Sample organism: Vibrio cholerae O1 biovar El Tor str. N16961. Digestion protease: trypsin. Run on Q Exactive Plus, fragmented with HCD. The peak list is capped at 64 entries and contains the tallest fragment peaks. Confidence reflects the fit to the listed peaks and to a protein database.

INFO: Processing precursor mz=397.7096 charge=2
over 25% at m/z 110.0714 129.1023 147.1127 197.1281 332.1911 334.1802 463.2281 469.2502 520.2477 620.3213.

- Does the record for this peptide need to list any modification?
  Yes, the peptide has cyclisation to pyroglutamate on the N-terminus.

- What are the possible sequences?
  [-17.0265]-QLTHGQK
Match confidence: probable, 90%

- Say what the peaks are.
  imm. H at 110.0714 | y1-H2O at 129.1023 | y1 at 147.1127 | a2 at 197.1281 | y3 at 332.1911 | b4 at 463.2281 | y4 at 469.2502 | b5 at 520.2477